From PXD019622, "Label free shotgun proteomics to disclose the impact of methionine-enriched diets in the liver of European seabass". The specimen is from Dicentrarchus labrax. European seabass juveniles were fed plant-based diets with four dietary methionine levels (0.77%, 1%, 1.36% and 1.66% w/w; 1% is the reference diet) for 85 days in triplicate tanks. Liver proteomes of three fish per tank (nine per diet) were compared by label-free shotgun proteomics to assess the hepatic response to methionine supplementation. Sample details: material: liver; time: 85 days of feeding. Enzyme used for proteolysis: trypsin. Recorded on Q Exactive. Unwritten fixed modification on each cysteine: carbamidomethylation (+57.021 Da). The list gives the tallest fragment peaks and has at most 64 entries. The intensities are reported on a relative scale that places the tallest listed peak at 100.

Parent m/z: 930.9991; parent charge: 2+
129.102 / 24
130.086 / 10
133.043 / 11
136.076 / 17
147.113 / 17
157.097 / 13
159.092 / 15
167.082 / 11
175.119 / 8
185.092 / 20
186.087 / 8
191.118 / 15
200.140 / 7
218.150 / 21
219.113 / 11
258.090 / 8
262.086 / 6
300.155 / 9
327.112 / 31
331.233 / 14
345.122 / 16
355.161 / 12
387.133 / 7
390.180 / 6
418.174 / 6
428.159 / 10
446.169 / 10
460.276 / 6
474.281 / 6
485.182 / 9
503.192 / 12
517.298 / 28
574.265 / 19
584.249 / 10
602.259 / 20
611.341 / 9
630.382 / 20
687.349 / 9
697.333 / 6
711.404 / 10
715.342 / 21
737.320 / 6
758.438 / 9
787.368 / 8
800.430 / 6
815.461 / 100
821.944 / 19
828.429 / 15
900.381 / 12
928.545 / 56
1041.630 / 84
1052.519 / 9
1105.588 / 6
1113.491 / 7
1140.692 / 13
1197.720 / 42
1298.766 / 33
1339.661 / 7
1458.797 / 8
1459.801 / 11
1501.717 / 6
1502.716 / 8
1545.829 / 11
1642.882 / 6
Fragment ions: 147.113: y1, 218.150: y2, 331.233: y3, 460.276: y4, 517.298: y5, 630.382: y6, 758.438: y7, 815.461: y8, 928.545: y9, 1041.630: y10, 1140.692: y11, 1197.720: y12, 1298.766: y13, 1458.797: y14, 1545.829: y15, 1642.882: y16, 821.944: y16++, 219.113: b2, 129.102: y1-H2O, 130.086: y1-NH3, 200.140: y2-H2O, 191.118: a2, 157.097: internal GV, 167.082: internal PS-H2O, 185.092: internal PS, 186.087: internal GQ, 262.086: internal CT, 300.155: internal LGE, 327.112: internal PSC-H2O, 345.122: internal PSC, 418.174: internal CTGV, 446.169: internal PSCT, 503.192: internal PSCTG, 602.259: internal PSCTGV, 133.043: immonium C(cam), 1459.801: y14 iso1
Possible identities:
- FAPSCTGVLLGQLGEIAK: secure, 99%
PTMs: only the fixed ones; Formula: C83H137N21O25S; Calculated mass: 1859.9815 Da; Precursor error: +1.1 ppm; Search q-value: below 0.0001
Likely also present: LHQDQDYPCEVVGSWNTWYGEQDQAVHLWR/4 at m/z 929.92, with 175.119: y1, 474.281: y3, 611.341: y4, 737.320: b6, 900.381: b7, 1501.717: y12